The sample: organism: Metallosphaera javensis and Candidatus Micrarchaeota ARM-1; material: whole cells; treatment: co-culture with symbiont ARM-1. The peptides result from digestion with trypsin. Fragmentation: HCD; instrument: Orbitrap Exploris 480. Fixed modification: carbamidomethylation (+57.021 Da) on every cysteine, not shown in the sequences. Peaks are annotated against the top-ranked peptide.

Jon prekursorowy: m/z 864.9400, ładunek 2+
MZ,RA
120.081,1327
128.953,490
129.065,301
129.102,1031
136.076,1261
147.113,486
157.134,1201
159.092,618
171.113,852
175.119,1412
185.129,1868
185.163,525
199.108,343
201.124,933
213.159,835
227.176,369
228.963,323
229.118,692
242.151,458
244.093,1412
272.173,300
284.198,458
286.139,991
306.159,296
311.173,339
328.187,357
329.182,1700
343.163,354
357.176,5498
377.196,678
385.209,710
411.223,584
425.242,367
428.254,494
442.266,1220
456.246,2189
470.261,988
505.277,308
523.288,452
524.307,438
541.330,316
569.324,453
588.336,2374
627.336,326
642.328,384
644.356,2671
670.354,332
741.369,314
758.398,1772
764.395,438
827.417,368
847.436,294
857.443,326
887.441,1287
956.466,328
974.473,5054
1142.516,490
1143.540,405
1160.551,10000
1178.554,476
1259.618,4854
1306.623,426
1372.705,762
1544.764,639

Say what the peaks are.
175.12 is y1 +R, 306.16 is y2 +M, 377.20 is y3 +A, 644.36 is y6 +PGL, 758.40 is y7 +N, 887.44 is y8 +E, 974.47 is y9 +S, 1160.55 is y10 +W, 1259.62 is y11 +V, 1372.71 is y12 +I, 1544.76 is y14 +GD, 185.13 is b2 +IA, 242.15 is b3 +G, 357.18 is b4 +D, 470.26 is b5 +I, 569.32 is b6 +V, 741.37 is y7-NH3, 956.47 is y9-H2O, 157.13 is a2, 329.18 is a4, 442.27 is a5, 129.07 is int. AG, 171.11 is int. GL, 185.16 is int. IV-CO, 201.12 is int. DI-CO, 213.16 is int. IV, 229.12 is int. DI, 244.09 is int. EN, 286.14 is int. GDI, 328.19 is int. DIV, 385.21 is int. GDIV, 159.09 is immonium W

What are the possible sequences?
IAGDIVWSENPGLAMR
Estimated confidence: near certain, 99%
Could also be: none found